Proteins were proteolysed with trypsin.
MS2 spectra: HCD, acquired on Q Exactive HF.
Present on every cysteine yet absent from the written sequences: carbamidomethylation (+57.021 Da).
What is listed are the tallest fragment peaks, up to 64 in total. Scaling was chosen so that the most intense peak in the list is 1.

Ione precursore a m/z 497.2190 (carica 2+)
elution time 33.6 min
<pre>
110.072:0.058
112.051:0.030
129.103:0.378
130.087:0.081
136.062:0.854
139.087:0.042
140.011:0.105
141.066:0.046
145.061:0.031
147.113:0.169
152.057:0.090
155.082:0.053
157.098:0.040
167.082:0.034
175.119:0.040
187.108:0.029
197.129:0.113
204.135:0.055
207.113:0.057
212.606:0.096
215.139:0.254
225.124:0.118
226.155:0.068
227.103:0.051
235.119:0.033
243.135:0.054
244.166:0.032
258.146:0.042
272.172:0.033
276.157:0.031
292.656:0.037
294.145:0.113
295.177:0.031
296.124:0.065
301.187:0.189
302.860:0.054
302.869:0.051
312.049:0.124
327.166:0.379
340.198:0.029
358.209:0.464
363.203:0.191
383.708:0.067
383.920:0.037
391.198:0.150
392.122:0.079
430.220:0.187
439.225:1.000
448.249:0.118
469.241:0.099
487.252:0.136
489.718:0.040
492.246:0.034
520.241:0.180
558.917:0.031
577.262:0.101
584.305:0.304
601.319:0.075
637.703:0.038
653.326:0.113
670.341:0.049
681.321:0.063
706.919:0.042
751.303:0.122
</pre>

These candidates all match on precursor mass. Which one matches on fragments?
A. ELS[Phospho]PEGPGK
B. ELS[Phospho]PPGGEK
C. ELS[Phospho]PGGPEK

Candidate A: ELS[Phospho]PEGPGK. In terms of matched b and y ions, the counts are 9 for A, 7 for B and 7 for C.

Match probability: 99%
Marked peaks:
129.103,y(1)-H2O
130.087,y(1)-NH3
147.113,y(1)
187.108,y(2)-NH3
204.135,y(2)
215.139,a(2)
225.124,b(2)-H2O
243.135,b(2)
292.656,y(6)++
301.187,y(3)
327.166,y(7)-H3PO4++
340.198,y(4)-H2O
358.209,y(4)
383.708,y(8)-H3PO4++
392.122,b(3)-H2O
469.241,y(5)-H2O
487.252,y(5)
584.305,y(6)
653.326,y(7)-H3PO4
751.303,y(7)